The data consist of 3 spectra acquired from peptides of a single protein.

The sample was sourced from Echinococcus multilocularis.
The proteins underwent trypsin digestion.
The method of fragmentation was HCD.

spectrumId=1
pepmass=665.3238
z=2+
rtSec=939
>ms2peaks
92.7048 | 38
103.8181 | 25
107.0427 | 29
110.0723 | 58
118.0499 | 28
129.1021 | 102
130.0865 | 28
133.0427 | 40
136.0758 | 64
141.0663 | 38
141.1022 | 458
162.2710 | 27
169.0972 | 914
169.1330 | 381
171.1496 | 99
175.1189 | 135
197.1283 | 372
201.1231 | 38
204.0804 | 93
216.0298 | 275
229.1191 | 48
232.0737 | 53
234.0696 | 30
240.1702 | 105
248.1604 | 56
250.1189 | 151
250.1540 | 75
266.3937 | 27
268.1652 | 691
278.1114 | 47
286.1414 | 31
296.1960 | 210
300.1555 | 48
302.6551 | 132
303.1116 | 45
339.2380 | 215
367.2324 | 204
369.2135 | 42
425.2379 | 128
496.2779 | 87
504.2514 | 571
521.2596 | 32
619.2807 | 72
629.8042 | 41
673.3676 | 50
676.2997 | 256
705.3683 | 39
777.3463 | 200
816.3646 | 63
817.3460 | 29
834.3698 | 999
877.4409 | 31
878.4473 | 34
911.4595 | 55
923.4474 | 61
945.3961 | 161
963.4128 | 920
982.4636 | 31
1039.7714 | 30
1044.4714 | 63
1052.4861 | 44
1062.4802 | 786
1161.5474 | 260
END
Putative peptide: APVVEGTGDSGGQR
Confidence: almost certain
What each peak is: 141.1022 -> a2 | 169.0972 -> b2 | 169.1330 -> internal PV-CO | 175.1189 -> y1 | 197.1283 -> internal PV | 201.1231 -> internal VE-CO | 229.1191 -> internal VE | 240.1702 -> a3 | 250.1540 -> b3-H2O | 268.1652 -> b3 | 286.1414 -> internal VEG | 296.1960 -> internal PVV | 339.2380 -> a4 | 367.2324 -> b4 | 425.2379 -> internal PVVE | 496.2779 -> b5 | 504.2514 -> y5 | 619.2807 -> y6 | 629.8042 -> y13++ | 676.2997 -> y7 | 777.3463 -> y8 | 816.3646 -> y9-H2O | 817.3460 -> y9-NH3 | 834.3698 -> y9 | 945.3961 -> y10-H2O | 963.4128 -> y10 | 1044.4714 -> y11-H2O | 1062.4802 -> y11 | 1161.5474 -> y12

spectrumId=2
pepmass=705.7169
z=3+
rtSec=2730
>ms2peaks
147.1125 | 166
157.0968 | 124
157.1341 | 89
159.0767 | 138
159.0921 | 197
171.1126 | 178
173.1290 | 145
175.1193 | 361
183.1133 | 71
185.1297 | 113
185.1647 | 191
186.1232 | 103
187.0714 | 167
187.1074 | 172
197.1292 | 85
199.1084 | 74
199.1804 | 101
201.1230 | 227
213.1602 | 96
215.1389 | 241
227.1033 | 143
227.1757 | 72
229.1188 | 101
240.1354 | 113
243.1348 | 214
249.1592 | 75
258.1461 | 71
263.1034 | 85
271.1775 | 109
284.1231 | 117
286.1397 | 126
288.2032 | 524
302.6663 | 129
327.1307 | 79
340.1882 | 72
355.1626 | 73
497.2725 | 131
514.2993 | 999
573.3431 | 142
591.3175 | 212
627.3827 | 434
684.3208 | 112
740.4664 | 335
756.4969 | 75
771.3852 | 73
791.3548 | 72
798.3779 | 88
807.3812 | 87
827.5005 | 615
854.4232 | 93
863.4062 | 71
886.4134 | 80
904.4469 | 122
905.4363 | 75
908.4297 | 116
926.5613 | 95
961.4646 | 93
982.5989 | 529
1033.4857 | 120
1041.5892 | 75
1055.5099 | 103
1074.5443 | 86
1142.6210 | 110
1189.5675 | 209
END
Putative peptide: GVFDEKDLGLDVSLIPEIR
Confidence: almost certain
What each peak is: 157.0968 -> b2 | 171.1126 -> internal LG | 173.1290 -> internal SL-CO | 175.1193 -> y1 | 183.1133 -> internal SL-H2O | 187.1074 -> internal VS | 199.1084 -> internal PE-CO | 199.1804 -> internal LI-CO | 201.1230 -> internal SL | 215.1389 -> internal EI-CO | 227.1033 -> internal PE | 227.1757 -> internal LI | 229.1188 -> internal DL | 240.1354 -> internal EK-H2O | 243.1348 -> internal EI | 258.1461 -> internal EK | 263.1034 -> internal FD | 271.1775 -> y2-NH3 | 286.1397 -> internal DLG | 288.2032 -> y2 | 340.1882 -> internal IPE | 497.2725 -> y4-NH3 | 514.2993 -> y4 | 627.3827 -> y5 | 740.4664 -> y6 | 791.3548 -> b7 | 827.5005 -> y7 | 904.4469 -> b8 | 926.5613 -> y8 | 961.4646 -> b9 | 1041.5892 -> y9 | 1074.5443 -> b10 | 1189.5675 -> b11

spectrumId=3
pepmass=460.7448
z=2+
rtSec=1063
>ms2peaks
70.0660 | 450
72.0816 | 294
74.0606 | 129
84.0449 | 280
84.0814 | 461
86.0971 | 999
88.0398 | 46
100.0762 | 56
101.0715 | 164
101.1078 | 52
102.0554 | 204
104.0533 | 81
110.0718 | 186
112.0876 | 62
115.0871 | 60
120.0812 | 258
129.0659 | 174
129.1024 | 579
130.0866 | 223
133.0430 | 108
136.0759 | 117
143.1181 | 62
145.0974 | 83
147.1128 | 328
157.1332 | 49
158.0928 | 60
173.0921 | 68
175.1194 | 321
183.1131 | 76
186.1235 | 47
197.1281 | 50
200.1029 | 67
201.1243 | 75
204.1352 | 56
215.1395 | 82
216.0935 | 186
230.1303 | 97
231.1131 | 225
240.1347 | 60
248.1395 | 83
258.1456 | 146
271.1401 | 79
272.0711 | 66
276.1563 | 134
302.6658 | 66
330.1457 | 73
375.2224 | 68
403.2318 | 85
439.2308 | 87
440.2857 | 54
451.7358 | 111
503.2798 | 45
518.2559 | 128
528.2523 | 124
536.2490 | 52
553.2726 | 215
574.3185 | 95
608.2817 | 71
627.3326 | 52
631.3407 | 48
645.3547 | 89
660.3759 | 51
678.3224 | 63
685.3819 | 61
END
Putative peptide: QFAAQVEK
Confidence: almost certain
What each peak is: 72.0816 -> imm. V | 84.0449 -> imm. E-H2O | 84.0814 -> imm. K-NH3 | 101.0715 -> a1 | 101.1078 -> imm. K | 102.0554 -> imm. E | 120.0812 -> imm. F | 129.1024 -> y1-H2O | 130.0866 -> y1-NH3 | 147.1128 -> y1 | 248.1395 -> a2 | 258.1456 -> y2-H2O | 271.1401 -> internal AAQ | 276.1563 -> y2 | 330.1457 -> b3-NH3 | 375.2224 -> y3 | 451.7358 -> prec-H2O++ | 503.2798 -> y4 | 528.2523 -> b5-H2O | 574.3185 -> y5 | 645.3547 -> y6

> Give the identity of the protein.
17S U2 SnRNP complex component HTATSF1 (EmuJ_001138900, A0A068YGD6).

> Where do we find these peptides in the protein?
QFAAQVEK (85-92), GVFDEKDLGLDVSLIPEIR (354-372), APVVEGTGDSGGQR (425-438).

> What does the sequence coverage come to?
Coverage: 41 of 517 residues, 8%.